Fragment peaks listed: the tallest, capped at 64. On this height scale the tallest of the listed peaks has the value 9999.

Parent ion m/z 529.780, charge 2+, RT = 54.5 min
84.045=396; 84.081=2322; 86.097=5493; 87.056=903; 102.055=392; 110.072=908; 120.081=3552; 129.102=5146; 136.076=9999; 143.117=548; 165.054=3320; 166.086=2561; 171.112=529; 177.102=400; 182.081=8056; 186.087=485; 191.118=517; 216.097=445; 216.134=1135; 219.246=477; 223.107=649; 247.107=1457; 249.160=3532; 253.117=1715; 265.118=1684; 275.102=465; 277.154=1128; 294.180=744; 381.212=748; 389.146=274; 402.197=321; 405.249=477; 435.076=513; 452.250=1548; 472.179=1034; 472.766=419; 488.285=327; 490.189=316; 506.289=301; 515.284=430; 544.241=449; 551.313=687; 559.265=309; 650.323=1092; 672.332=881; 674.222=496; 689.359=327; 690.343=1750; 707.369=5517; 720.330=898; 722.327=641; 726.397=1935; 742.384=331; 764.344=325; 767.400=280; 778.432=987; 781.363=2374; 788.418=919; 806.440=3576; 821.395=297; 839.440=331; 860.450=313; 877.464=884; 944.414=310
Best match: KYLTSNVAY, 99%
Mods: none | Monoisotopic mass: 1057.5444 Da | Matched intensity: 54% | Bond coverage: 6 of 8 | Observed mass: 1057.545 Da
Annotation: Imm-K-17 (84.081) | Imm-L/I (86.097) | Imm-N (87.056) | Imm-Y (136.076) | internal VA-28 (143.117) | internal VA (171.112) | y1 (182.081) | internal YL-28 (249.160) | y2 (253.117) | internal YL (277.154) | internal TSNV (402.197) | b3 (405.249) | b4-18 (488.285) | b4 (506.289) | b6-18 (689.359) | b6-17 (690.343) | b6 (707.369) | y7 (767.400) | b7-18 (788.418) | b7 (806.440) | b8-17 (860.450) | b8 (877.464)

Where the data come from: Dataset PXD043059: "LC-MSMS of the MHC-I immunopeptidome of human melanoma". Origin (species): Homo sapiens. Experimental condition: extract: MHC class I immunoprecipitated peptides. Was there a digestion step? No, the peptides were measured without protease treatment. The experiment used orbitrap as its mass spectrometer.